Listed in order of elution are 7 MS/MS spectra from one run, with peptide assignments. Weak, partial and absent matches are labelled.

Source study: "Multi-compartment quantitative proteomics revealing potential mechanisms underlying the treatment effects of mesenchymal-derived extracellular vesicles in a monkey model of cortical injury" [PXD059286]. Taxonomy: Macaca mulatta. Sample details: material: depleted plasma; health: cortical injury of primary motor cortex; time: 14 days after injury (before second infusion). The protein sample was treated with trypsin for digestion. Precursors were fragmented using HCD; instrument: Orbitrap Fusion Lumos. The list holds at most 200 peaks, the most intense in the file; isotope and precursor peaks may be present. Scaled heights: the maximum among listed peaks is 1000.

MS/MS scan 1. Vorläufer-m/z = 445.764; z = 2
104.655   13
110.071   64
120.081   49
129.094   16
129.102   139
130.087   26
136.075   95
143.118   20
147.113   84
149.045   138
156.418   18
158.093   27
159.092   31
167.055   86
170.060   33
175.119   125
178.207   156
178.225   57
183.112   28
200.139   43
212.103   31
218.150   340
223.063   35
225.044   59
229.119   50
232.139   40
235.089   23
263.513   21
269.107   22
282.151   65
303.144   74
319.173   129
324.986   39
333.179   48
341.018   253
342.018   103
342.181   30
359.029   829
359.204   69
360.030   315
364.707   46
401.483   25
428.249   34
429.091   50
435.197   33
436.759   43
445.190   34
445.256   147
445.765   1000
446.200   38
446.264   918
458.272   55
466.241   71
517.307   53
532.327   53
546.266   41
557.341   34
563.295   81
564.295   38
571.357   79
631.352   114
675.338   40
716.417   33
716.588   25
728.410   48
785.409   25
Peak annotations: imm(Y) at 136.075, y_1-NH3 at 158.093, y_1 at 175.119, b_2-NH3 at 303.144, y_3-NH3 at 342.181, y_3 at 359.204, parent-H2O^2 at 436.759, parent^2 at 445.765, parent^2+i at 446.264, y_4 at 458.272, b_4 at 532.327, y_5 at 571.357, b_6 at 716.417
Peptide matches:
1) YRLVPSR (possible, 60%)

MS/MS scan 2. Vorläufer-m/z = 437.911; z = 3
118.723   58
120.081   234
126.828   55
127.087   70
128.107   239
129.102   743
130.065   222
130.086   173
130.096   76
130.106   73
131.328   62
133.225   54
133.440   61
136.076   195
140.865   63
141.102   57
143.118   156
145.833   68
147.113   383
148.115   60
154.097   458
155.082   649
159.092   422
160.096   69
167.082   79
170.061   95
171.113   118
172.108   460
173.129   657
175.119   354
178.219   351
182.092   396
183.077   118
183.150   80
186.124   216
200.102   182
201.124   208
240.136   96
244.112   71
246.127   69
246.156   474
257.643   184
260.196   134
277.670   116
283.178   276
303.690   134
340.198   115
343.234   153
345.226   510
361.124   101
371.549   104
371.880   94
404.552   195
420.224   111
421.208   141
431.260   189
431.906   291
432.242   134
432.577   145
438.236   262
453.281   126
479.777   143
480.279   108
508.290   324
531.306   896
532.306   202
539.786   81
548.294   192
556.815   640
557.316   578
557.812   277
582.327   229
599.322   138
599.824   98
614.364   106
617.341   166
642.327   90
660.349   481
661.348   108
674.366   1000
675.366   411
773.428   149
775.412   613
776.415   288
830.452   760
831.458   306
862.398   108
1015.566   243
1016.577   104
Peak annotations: imm(W) at 159.092, imm(W)+i at 160.096, a_2 at 172.108, y_1 at 175.119, b_2-H2O at 182.092, b_2-NH3 at 183.077, b_2 at 200.102, y_4-NH3^2 at 257.643, int PGK at 283.178, int PGKG at 340.198, y_3 at 345.226, parent-H2O^3 at 431.906, parent-H2O^3+i at 432.242, parent-H2O^3+2i at 432.577, int PGKGL at 453.281, y_8^2 at 479.777, y_8^2+i at 480.279, y_9^2 at 508.290, y_4 at 531.306, y_4+i at 532.306, y_10-NH3^2 at 548.294, y_10^2 at 556.815, y_10^2+i at 557.316, int PGKGLE at 582.327, y_5-H2O at 642.327, y_5 at 660.349, y_5+i at 661.348, y_6 at 773.428, y_7 at 830.452, y_7+i at 831.458, y_9 at 1015.566, y_9+i at 1016.577
Peptide matches:
1) QAPGKGLEWIGR (possible, 50%)
2) QAPGKGLEWVAR (possible, 40%)
Different peptides fit this precursor.

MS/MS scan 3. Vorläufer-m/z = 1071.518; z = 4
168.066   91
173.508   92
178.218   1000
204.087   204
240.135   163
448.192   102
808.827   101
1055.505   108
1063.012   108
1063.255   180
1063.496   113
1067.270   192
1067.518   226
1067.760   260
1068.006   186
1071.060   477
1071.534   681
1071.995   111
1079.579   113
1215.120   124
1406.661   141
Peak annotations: no assignments
Peptide matches: unidentified

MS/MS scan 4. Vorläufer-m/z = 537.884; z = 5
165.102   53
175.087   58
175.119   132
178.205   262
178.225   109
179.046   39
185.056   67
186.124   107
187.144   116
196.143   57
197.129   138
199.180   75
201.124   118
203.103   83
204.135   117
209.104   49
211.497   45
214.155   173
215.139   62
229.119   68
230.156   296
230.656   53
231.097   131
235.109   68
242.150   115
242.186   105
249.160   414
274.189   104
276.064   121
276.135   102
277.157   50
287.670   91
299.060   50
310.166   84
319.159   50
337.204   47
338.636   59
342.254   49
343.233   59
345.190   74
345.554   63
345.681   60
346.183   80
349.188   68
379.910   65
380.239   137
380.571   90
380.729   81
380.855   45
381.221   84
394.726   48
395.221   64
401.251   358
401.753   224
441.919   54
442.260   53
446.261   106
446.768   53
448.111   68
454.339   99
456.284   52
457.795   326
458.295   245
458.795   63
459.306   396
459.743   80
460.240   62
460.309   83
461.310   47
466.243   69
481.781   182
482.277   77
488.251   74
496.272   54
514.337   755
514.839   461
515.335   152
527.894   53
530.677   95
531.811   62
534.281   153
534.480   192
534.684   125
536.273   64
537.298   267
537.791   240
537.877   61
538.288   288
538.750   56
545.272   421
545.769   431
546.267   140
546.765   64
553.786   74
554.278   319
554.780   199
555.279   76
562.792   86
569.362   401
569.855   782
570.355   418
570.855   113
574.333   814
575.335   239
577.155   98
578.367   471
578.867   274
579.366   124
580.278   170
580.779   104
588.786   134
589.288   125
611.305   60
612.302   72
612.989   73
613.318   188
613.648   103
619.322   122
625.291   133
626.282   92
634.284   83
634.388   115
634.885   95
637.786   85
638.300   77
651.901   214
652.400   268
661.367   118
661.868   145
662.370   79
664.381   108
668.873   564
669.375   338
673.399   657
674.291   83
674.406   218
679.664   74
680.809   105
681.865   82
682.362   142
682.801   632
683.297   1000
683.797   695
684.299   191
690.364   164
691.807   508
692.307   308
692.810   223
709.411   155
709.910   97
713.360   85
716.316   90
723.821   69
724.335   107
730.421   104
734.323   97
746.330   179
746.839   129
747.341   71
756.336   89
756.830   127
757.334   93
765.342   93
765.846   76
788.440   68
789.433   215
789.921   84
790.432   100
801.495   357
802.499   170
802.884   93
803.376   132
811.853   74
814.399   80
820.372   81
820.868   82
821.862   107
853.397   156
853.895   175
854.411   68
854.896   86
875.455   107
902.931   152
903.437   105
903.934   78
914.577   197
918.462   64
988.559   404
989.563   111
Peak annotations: no assignments
Peptide matches: unknown

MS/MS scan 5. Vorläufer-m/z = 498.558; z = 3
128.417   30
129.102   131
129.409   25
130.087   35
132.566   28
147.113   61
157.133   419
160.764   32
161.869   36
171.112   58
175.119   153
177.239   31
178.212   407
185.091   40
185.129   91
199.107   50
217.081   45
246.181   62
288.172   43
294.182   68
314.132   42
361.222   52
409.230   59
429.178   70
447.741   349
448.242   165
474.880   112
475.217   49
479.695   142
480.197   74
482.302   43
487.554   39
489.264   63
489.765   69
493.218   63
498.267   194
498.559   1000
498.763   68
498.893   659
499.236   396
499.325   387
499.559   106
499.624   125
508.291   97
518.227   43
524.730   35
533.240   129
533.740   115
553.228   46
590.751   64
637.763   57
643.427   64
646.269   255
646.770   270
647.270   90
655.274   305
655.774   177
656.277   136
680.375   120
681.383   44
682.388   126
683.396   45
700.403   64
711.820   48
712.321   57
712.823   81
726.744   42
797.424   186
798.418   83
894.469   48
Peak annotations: no assignments
Peptide matches: no peptide assigned

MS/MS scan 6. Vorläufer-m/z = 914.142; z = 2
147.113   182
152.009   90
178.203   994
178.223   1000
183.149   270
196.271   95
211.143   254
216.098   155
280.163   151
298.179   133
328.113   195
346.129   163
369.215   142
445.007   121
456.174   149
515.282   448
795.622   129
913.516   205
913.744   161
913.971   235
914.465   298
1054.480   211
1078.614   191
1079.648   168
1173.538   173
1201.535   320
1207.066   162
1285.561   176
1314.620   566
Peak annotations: no assignments
Peptide matches: unassigned

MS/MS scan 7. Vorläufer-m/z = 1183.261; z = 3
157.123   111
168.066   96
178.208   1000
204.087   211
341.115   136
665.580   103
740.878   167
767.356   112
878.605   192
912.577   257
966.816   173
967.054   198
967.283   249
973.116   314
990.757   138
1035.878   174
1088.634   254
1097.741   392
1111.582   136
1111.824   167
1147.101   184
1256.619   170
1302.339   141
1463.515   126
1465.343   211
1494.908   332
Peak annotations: no assignments
Peptide matches: unidentified